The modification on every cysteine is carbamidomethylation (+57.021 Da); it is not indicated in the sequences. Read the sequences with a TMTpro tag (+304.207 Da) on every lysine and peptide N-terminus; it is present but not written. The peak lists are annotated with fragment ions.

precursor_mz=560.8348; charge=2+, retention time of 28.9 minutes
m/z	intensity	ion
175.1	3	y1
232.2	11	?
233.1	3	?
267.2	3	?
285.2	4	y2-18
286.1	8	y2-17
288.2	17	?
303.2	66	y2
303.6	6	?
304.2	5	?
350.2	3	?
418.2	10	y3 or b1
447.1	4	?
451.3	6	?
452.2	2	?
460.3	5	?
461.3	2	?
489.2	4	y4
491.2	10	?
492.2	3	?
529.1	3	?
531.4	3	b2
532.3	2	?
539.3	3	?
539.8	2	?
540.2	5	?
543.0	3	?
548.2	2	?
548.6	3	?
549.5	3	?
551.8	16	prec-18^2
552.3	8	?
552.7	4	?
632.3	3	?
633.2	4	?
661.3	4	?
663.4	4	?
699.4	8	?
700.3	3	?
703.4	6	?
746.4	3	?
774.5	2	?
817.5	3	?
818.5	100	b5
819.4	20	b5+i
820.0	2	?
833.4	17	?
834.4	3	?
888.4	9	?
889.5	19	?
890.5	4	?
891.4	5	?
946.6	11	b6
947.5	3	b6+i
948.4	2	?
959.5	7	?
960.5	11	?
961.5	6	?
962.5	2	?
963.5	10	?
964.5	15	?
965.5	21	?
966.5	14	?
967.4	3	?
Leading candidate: LITADQR - 98%
Calculated monoisotopic mass: 1119.6573 Da
Error: -2.0 ppm
Cleavages seen: 4 of 6
From protein: Dedicator of cytokinesis protein 8 (DOCK8, Q8NF50)
Residues: 2034-2040
Protein's organism: Homo sapiens
Residues the ladder does not order: L1-I2, A4-D5

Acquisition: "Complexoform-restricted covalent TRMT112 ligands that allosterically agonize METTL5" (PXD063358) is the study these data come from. Sample from Homo sapiens. The sample: strain: Ramos; material: cells; extract: streptavidin enrichment of probe-labelled proteins (protein-directed ABPP); method: TMT multiplex, MS3, Orbitrap; multiplexed conditions: DMSO or competitors FWG-1A, FWG-1B, FWG-2A, FWG-2B (50 µM, 3 h) followed by alkyne probes FWG-3A, FWG-3B, FWG-4A, FWG-4B (10 µM, 1 h); fraction: 06. The proteins underwent trypsin digestion. Fragmentation: CID. Fragments were measured at unit resolution, so match them within 0.5 m/z.